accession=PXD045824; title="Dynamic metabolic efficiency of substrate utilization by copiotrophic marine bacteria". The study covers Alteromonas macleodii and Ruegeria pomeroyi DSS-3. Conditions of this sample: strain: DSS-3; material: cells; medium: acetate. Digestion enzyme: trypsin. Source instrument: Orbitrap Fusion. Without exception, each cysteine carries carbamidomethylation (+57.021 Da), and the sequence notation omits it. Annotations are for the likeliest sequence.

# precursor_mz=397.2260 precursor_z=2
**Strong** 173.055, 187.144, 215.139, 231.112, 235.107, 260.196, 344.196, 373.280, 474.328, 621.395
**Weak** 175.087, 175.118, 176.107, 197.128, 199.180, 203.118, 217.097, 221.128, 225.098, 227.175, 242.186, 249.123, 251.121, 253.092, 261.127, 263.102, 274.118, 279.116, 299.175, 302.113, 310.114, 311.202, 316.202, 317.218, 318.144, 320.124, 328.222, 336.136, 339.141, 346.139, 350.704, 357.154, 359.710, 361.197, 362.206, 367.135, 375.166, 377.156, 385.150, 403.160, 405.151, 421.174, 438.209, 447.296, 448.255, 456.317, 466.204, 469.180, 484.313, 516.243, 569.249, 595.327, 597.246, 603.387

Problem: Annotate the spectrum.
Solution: 260.20 = y2 +LK, 373.28 = y3 +L, 474.33 = y4 +T, 621.40 = y5 +F, 311.20 = y5²⁺, 173.06 = b2 +GD, 320.12 = b3 +F, 421.17 = b4 +T, 242.19 = y2-H2O, 456.32 = y4-H2O, 603.39 = y5-H2O, 359.71 = y6-H2O²⁺, 302.11 = b3-H2O, 403.16 = b4-H2O, 516.24 = b5-H2O, 187.14 = int(TL-CO), 197.13 = int(TL-H2O), 199.18 = int(LL-CO), 215.14 = int(TL), 221.13 = int(FT-CO), 227.18 = int(LL), 231.11 = int(FT-H2O), 235.11 = int(DF-CO), 249.12 = int(FT), 263.10 = int(DF), 328.22 = int(TLL), 344.20 = int(FTL-H2O), 362.21 = int(FTL)

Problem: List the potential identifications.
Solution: GDFTLLK, probability 98%
Likely also present: GGDHVMFMGIK, 3+, precursor 397.86. Ions: 317.22 = y3, 367.14 = b4, 448.26 = y4, 466.20 = b5, 595.33 = y5, 597.25 = b6